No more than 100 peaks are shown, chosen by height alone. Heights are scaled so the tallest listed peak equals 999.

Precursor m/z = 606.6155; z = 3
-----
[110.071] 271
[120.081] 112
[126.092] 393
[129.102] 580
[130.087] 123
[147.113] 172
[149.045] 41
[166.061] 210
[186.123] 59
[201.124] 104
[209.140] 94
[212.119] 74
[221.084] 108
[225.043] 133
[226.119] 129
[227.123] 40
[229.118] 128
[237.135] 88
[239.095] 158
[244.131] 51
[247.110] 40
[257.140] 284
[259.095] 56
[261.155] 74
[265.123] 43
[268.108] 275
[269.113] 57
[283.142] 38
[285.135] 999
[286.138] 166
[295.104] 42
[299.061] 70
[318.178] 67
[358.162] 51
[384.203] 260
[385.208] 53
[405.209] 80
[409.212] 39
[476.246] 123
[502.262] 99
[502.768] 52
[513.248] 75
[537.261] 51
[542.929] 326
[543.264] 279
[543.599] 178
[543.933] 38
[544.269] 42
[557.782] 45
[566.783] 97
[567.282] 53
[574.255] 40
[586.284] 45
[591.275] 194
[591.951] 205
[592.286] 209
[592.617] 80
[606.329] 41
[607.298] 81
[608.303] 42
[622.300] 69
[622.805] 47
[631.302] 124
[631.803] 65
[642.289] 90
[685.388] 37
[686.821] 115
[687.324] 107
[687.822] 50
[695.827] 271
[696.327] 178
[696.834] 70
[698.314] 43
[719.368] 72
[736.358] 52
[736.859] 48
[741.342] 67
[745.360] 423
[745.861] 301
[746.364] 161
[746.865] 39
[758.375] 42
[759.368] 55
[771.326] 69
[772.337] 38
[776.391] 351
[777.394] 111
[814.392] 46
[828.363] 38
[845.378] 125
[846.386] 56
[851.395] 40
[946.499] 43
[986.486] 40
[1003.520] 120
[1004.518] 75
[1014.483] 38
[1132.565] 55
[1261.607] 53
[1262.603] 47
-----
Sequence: FHVEEEGK[+86.0004]GKDASGNK
P(correct): 99%
Other contenders: none in contention
Modifications: malonylation on K8
Formula: C76H116N22O30
Monoisotopic mass: 1816.8228 Da
Mass error: +1.0 ppm
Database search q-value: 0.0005
Protein: Phosphoglycerate kinase 1 (Pgk1, P09411)
Protein positions: 124-139
Marked peaks:
110.071,H immonium
120.081,F immonium
129.102,y1-H2O
130.087,y1-NH3
147.113,y1
244.131,y2-NH3
257.140,a2
261.155,y2
285.135,b2
286.138,b2 iso1
318.178,y3
358.162,internal VEE
384.203,b3
385.208,b3 iso1
405.209,y4
476.246,y5
513.248,b4
591.275,y6
642.289,b5
698.314,b12-H2O++
719.368,y7
758.375,y8-H2O
759.368,y8-NH3
771.326,b6
776.391,y8
777.394,y8 iso1

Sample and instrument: Taxonomy: Mus musculus. The study asks how the mitochondrial enzyme ACSF3 drives daily rhythms of protein lysine malonylation and hepatic metabolism. Livers from control shRNA and Acsf3 knockdown mice were collected around the clock, spiked with a common heavy SILAC liver reference, and malonylated peptides were enriched and quantified. The sample: material: liver; genotype: Acsf3 knockdown (sh-Acsf3); time: 21 hour; extract: anti-malonyl-lysine antibody enrichment; spike-in: heavy SILAC liver reference mix. Digestion protease: trypsin. The mass spectrometer used was Orbitrap Exploris 480, with HCD as the fragmentation method.